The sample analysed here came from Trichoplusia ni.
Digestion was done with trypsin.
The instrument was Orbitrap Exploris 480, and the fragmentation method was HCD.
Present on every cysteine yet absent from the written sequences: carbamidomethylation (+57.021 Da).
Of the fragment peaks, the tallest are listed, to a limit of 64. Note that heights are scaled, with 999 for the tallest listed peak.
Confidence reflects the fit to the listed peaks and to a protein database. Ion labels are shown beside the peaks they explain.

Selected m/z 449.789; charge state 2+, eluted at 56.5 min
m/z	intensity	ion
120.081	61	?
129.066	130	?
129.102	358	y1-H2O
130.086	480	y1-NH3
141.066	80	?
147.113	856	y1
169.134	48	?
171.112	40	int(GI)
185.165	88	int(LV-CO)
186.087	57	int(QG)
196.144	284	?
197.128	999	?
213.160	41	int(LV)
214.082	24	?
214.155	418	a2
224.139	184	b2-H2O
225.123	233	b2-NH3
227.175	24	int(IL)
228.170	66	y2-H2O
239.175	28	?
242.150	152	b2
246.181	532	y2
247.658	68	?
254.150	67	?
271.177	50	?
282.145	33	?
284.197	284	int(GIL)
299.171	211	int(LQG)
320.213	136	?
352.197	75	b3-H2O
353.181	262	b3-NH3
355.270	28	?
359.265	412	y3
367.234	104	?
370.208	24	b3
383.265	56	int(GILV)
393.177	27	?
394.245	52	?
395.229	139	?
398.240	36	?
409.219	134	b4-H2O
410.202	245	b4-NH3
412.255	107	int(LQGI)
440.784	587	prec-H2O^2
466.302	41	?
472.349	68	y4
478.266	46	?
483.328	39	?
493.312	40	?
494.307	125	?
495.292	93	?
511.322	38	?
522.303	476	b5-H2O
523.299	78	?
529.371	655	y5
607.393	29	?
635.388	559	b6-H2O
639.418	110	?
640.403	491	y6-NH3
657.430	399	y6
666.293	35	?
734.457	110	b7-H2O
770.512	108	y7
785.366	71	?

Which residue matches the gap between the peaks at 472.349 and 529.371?
Here the gap is 57.022, a match for glycine (G) with its residue mass of 57.021.

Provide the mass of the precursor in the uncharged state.
897.563 Da. Working: subtract the proton mass 1.00728 from the m/z, then multiply by 2.

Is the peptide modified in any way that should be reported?
No modifications to list.

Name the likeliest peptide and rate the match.
QLQGILVK
Certainty: confident
Other possibilities: nothing close

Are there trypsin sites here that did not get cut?
There are none.

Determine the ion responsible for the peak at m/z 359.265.
Peak at m/z 359.265, assigned y3: the last 3 residues (LVK), charge 1+.